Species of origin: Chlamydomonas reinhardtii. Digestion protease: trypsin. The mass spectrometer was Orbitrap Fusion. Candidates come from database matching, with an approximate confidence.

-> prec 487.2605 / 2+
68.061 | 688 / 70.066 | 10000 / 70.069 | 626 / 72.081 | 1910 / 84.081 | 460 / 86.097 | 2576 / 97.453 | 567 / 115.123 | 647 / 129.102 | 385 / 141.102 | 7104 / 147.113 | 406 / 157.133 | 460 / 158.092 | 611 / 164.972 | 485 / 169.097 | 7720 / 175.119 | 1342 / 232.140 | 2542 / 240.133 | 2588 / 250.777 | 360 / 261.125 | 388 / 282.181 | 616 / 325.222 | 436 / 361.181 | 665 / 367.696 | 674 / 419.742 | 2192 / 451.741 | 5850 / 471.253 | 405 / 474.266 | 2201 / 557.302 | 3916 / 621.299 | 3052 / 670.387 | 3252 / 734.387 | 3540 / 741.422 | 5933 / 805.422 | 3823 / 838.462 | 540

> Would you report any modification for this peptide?
Yes, this peptide carries oxidation on M5.

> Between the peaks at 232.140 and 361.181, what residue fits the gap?
A residue mass of 129.043, that of glutamate (E), matches the observed gap of 129.041.

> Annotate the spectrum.
m/z 175.12: y1
m/z 232.14: y2
m/z 361.18: y3
m/z 474.27: y4
m/z 621.30: y5
m/z 734.39: y6
m/z 367.70: y6 2+
m/z 805.42: y7
m/z 451.74: y8 2+
m/z 169.10: b2
m/z 240.13: b3
m/z 158.09: y1-NH3
m/z 557.30: y5-CH4SO
m/z 670.39: y6-CH4SO
m/z 741.42: y7-CH4SO
m/z 419.74: y8-CH4SO 2+
m/z 141.10: a2
m/z 261.13: internal LM(+15.99)
m/z 282.18: internal PAL
m/z 70.07: imm(P)
m/z 86.10: imm(L/I)

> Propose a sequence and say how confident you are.
1. APALM(+15.99)LEGR (99%)

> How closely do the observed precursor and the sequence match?
The theoretical value, m/z 487.2604, yields a relative error of +0.2 ppm.

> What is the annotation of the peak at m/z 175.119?
m/z 175.119 is due to y1, that is, the last residue (R), charge 1+.

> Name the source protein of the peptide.
Protein kinase domain-containing protein (CHLRE_01g017750v5, A0A2K3E5X3), residues 388 to 396 (other genes whose proteins hold it: 8).